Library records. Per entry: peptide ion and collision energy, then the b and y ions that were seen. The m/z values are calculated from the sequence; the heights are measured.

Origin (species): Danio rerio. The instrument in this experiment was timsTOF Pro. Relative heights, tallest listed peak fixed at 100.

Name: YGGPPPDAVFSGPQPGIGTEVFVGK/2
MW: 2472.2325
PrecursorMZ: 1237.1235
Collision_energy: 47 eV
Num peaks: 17
278.114 32 b3
303.203 27 y3
375.166 100 b4
450.271 33 y4
472.219 27 b5
549.340 34 y5
678.382 57 y6
684.299 48 b7
755.336 27 b8
779.430 62 y7
836.451 12 y8
854.404 39 b9
1001.473 33 b10
1088.505 16 b11
1103.609 24 y11
1145.526 23 b12
1242.579 22 b13

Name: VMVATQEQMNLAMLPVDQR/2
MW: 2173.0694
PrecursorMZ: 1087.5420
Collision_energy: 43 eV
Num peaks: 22
231.116 6 b2
401.222 25 b4
418.204 51 y3
502.269 24 b5
517.273 7 y4
614.326 31 y5
630.328 23 b6
727.410 100 y6
759.371 30 b7
858.450 14 y7
887.429 30 b8
929.487 13 y8
1018.470 30 b9
1042.571 6 y9
1132.513 41 b10
1156.614 14 y10
1245.597 34 b11
1287.655 6 y11
1316.634 26 b12
1415.713 6 y12
1447.674 30 b13
1560.758 18 b14

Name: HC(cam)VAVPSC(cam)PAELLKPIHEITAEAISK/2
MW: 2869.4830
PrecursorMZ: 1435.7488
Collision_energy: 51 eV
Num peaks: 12
298.097 100 b2
397.165 59 b3
468.202 97 b4
567.271 19 b5
719.393 21 y7
751.356 32 b7
832.477 17 y8
961.520 14 y9
1008.439 67 b9
1079.476 63 b10
1208.519 54 b11
1308.716 36 y12

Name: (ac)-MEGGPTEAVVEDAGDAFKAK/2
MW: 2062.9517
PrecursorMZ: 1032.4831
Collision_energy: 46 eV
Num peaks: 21
303.101 39 b2
346.245 36 y3
360.122 43 b3
417.144 100 b4
493.313 32 y4
514.197 7 b5
564.350 33 y5
615.244 50 b6
679.377 6 y6
736.399 35 y7
744.287 17 b7
807.436 35 y8
815.324 39 b8
914.392 19 b9
922.463 30 y9
1013.461 19 b10
1051.505 8 y10
1150.574 9 y11
1249.642 35 y12
1320.679 17 y13
1500.616 7 b15

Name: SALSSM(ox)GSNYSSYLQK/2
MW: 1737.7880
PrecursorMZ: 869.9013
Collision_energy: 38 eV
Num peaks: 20
272.160 28 b3
275.171 59 y2
359.193 51 b4
388.255 49 y3
446.225 65 b5
551.319 56 y4
593.260 43 b6
638.351 65 y5
650.281 21 b7
725.383 100 y6
737.313 21 b8
851.356 27 b9
888.446 23 y7
1002.489 25 y8
1014.420 68 b10
1089.521 21 y9
1101.452 27 b11
1146.543 8 y10
1380.610 10 y12
1467.642 8 y13

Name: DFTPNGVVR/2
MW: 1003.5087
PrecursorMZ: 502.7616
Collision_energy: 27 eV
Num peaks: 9
263.103 18 b2
274.187 3 y2
364.150 16 b3
373.256 10 y3
430.277 20 y4
544.320 19 y5
641.373 100 y6
742.421 23 y7
889.489 3 y8

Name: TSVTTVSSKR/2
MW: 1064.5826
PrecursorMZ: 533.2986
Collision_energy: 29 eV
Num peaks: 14
189.087 18 b2
288.155 27 b3
303.214 9 y2
389.203 16 b4
390.246 11 y3
477.278 57 y4
490.251 18 b5
576.346 38 y5
589.319 14 b6
677.394 93 y6
778.442 100 y7
877.510 25 y8
891.478 22 b9
964.542 8 y9

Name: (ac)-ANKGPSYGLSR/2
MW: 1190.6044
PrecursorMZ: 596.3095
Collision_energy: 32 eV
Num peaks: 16
228.098 7 b2
262.151 11 y2
356.193 14 b3
375.235 22 y3
413.214 33 b4
432.257 29 y4
510.267 4 b5
595.320 6 y5
597.299 14 b6
682.352 11 y6
760.362 7 b7
779.405 100 y7
836.426 91 y8
930.468 6 b9
964.521 15 y9
1078.564 7 y10

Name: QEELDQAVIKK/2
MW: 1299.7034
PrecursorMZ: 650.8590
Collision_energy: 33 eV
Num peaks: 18
258.108 15 b2
275.208 54 y2
387.151 43 b3
388.292 60 y3
487.360 50 y4
500.235 14 b4
558.397 74 y5
615.262 19 b5
686.456 32 y6
743.321 3 b6
801.483 100 y7
814.358 13 b7
913.426 25 b8
914.567 56 y8
1026.510 4 b9
1043.609 41 y9
1154.605 3 b10
1172.652 8 y10

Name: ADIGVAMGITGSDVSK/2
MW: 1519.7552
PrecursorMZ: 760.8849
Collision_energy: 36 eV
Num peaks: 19
300.155 93 b3
357.177 88 b4
448.240 50 y4
456.245 74 b5
527.282 93 b6
535.272 19 y5
592.294 84 y6
658.323 33 b7
693.341 21 y7
715.344 24 b8
806.425 90 y8
828.428 40 b9
863.447 64 y9
929.476 16 b10
994.487 60 y10
1065.525 91 y11
1073.530 16 b12
1164.593 34 y12
1221.614 100 y13